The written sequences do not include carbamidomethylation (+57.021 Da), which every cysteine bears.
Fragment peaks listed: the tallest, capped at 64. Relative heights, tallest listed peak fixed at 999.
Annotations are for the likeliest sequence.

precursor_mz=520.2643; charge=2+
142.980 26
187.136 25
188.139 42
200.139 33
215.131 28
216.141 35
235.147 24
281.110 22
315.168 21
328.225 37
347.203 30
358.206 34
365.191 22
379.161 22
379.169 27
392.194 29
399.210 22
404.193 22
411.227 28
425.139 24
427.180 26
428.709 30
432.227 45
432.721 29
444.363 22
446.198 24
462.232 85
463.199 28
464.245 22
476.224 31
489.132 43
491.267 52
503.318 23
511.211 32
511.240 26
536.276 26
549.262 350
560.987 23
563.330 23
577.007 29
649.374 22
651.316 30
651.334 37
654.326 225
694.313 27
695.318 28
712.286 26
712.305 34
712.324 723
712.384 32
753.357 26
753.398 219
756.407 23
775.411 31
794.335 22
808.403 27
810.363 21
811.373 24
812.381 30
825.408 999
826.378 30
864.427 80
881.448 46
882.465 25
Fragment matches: 392.194 (y3) | 491.267 (y4) | 654.326 (y5) | 753.398 (y6) | 881.448 (y7) | 549.262 (b5) | 864.427 (y7-NH3) | 432.721 (y7-NH3^2+)
Ranking:
  ASQVYVNMK 0.99
Modified residues: none
Formula: C45H74N12O14S
Calculated mass: 1038.5168 Da
Precursor error: -2.7 ppm
Cleavages seen: 5 of 8
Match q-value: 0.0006
Organism: Candidatus Lokiarchaeum

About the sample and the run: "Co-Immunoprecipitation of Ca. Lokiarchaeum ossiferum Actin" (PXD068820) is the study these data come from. Material from Candidatus Lokiarchaeum ossiferum was analysed. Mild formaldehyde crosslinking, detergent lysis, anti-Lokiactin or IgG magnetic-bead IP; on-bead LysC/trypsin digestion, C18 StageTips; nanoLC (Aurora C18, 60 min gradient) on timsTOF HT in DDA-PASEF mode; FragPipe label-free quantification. Recorded for this sample: material: formaldehyde-crosslinked cell lysate; treatment: IgG beads (control); extract: immunoprecipitation, on-bead digest. Digestion protease: trypsin. Acquired on timsTOF HT.